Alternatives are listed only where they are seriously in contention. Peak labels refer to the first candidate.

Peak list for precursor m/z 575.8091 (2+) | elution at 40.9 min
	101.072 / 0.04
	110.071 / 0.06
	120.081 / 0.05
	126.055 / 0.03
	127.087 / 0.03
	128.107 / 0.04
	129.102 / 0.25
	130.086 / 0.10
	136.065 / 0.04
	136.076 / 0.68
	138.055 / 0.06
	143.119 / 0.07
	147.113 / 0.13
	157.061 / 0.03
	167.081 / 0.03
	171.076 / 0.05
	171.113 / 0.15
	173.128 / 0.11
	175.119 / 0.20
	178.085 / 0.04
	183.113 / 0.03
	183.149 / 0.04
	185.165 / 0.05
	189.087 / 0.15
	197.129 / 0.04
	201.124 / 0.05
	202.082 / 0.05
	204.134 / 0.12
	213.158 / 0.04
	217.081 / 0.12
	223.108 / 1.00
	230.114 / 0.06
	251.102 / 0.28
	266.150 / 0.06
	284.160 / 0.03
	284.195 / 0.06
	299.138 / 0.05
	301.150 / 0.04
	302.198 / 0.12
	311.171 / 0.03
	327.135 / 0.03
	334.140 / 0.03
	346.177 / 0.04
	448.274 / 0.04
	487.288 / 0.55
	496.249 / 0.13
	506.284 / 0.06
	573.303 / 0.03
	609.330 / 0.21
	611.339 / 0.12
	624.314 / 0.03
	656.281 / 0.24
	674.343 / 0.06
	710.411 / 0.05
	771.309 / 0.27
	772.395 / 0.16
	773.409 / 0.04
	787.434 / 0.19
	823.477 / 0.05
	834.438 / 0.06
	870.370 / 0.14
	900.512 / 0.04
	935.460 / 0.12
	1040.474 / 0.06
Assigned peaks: 223.108 (a2) | 136.076 (imm Y) | 487.288 (y5) | 251.102 (b2) | 129.102 (y1-H2O) | 787.434 (y8) | 147.113 (y1) | 204.134 (y2) | 173.128 (int. LS-CO) | 130.086 (y1-NH3) | 266.150 (int. VPS-H2O) | 201.124 (int. LS) | 202.082 (int. SN) | 346.177 (b3-H2O) | 900.512 (y9) | 301.150 (int. SNV) | 197.129 (int. VP) | 311.171 (int. NVP) | 284.160 (int. VPS) | 183.113 (int. LS-H2O)
Assignment: SYLSNVPSVGK
Reliability: 0.99
Modifications: none; Calculated monoisotopic mass: 1149.6030 Da; Mass error: +0.6 ppm; Share of listed intensity explained: 52%; From protein: PDZ domain-containing protein (PTTT1_LOCUS8027, A0A8J9X0L3); Neutral mass: 1149.604 Da

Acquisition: Derived from Phaeodactylum tricornutum. Sample conditions: strain: Pt1 CCMP2561; material: cells; time: 7 days. The protease used was trypsin. Run on Q Exactive HF, fragmented with HCD.